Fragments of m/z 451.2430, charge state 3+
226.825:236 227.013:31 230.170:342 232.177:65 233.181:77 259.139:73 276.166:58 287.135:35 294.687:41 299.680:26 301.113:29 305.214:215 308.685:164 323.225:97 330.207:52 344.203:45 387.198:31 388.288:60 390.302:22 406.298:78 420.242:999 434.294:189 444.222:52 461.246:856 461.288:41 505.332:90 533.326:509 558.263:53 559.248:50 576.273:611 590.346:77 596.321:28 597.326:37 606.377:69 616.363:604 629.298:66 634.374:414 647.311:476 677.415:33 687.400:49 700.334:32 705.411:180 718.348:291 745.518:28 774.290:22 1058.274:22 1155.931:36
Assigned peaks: 276.166 (y2) | 461.246 (y4) | 576.273 (y5) | 647.311 (y6) | 718.348 (y7) | 420.242 (b1) | 533.326 (b2) | 634.374 (b3) | 705.411 (b4) | 259.139 (y2-NH3) | 387.198 (y3-NH3) | 444.222 (y4-NH3) | 558.263 (y5-H2O) | 559.248 (y5-NH3) | 629.298 (y6-H2O) | 700.334 (y7-H2O) | 616.363 (b3-H2O) | 687.400 (b4-H2O) | 505.332 (a2) | 606.377 (a3) | 677.415 (a4) | 287.135 (GQT internal) | 301.113 (DGQ internal) | 305.214 (intact tag)
Proposed sequence: (+304.21)-DLTAADGQTR
Match probability: 0.99
Alternative assignments: -
Monoisotopic mass: 1350.7064 Da | Error: +0.6 ppm | Bonds covered: 7 of 9 | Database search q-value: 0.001

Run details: Digestion was done with trypsin. Instrument used: Orbitrap Fusion Lumos.